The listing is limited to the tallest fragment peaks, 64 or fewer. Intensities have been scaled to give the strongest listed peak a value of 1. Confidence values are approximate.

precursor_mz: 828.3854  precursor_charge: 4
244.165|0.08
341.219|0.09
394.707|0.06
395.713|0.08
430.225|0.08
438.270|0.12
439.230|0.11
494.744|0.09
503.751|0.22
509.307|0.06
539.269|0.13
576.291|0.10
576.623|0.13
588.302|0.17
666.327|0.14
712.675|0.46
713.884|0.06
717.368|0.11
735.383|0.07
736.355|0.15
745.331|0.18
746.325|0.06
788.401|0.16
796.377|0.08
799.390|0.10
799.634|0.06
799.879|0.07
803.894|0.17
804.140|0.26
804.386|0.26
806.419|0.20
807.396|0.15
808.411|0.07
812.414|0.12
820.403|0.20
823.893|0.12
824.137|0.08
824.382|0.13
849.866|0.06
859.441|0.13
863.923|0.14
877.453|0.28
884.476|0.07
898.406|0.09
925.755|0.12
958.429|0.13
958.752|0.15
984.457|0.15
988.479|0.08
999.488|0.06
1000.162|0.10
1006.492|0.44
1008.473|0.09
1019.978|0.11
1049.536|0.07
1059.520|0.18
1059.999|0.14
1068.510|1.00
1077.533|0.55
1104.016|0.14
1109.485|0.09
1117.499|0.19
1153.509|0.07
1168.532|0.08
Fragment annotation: 244.165 y2 | 341.219 y3 | 438.270 y4 | 509.307 y5 | 884.476 y8 | 863.923 y16++ | 576.291 y16+++ | 1117.499 y21++ | 745.331 y21+++ | 735.383 b7 | 806.419 b8 | 877.453 b9 | 439.230 b9++ | 1006.492 b10 | 503.751 b10++ | 1077.533 b11 | 539.269 b11++ | 958.429 b28+++ | 984.457 y19-H3PO4++ | 1019.978 y20-H3PO4++ | 1068.510 y21-H3PO4++ | 1104.016 y22-H3PO4++ | 1168.532 y23-H3PO4++ | 717.368 b7-H2O | 788.401 b8-H2O | 394.707 b8-H2O++ | 859.441 b9-H2O | 430.225 b9-H2O++ | 988.479 b10-H2O | 494.744 b10-H2O++ | 1059.520 b11-H2O | 1049.536 a11 | 803.894 parent-H3PO4++++ | 823.893 parent-H2O++++ | 824.137 parent-NH3++++ | 576.623 y16+++ isotope | 804.140 parent-H3PO4++++ isotope | 804.386 parent-H3PO4++++ 2nd isotope | 824.382 parent-NH3++++ isotope
Leading candidate: ESPRPPAAAEAPAGS[Phospho]DGEDGGRRDFVEAPPPK - 85%
PTMs: phosphorylation on S15 | Precursor mass error: +2.2 ppm | Share of listed intensity explained: 70% | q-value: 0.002 | Protein match: La-related protein 1 (Larp1, Q6ZQ58) | Organism: Mus musculus | Order not shown by the fragments: E1-A7, P12-D16, G17-D24, F25-E27, P31-K32

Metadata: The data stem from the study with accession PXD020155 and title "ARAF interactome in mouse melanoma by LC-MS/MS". Organism: Mus musculus. The study asks which proteins bind ARAF in NRAS-mutated mouse melanoma cells. Endogenous ARAF was immunoprecipitated from ARAF-only cells (BRAF and CRAF double knockout, 5 replicates) and from control cells with shRNA knockdown of ARAF (4 replicates). The immune complexes were compared by label-free quantitative LC-MS/MS. Experimental condition: strain: NRAS-mutated mouse melanoma cells; material: cultured melanoma cells; medium: HAM F-12 with 10% fetal bovine serum; extract: anti-ARAF immunoprecipitation, on-bead tryptic digest. Cleaved with trypsin. Note that the data were acquired on Q Exactive HF-X with HCD fragmentation.